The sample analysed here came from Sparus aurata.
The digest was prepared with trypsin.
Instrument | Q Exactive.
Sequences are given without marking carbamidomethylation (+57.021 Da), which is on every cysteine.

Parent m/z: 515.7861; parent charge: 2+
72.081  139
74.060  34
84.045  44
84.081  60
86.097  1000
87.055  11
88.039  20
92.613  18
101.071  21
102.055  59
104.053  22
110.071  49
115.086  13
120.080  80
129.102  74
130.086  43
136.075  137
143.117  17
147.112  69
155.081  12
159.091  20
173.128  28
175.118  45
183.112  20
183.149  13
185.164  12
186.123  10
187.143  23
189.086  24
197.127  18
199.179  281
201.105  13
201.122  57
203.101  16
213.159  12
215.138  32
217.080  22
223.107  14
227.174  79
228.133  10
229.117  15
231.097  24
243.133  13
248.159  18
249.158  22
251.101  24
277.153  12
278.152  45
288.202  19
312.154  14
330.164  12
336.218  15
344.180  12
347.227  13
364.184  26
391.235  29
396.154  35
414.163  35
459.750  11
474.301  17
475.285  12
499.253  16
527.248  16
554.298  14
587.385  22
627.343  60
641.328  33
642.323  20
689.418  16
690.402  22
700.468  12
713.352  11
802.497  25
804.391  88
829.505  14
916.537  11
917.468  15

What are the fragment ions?
147.112: y1, 278.152: y2, 391.235: y3, 554.298: y4, 641.328: y5, 804.391: y6, 917.468: y7, 227.174: b2, 129.102: y1-H2O, 130.086: y1-NH3, 199.179: a2, 223.107: YS-CO internal, 249.158: LY-CO internal, 251.101: YS internal, 277.153: LY internal, 364.184: LYS internal, 396.154: YSY-H2O internal, 414.163: YSY internal, 527.248: LYSY internal, 84.081: K-NH3 immonium, 86.097: L/I immonium, 104.053: M immonium, 136.075: Y immonium

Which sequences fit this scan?
LLYSYLMK
Reliability: 99%
Another precursor seems to contribute: LSELISVLR (2+), giving 175.118: y1, 201.122: b2, 288.202: y2, 330.164: b3, 474.301: y4, 587.385: y5, 700.468: y6, 829.505: y7, 916.537: y8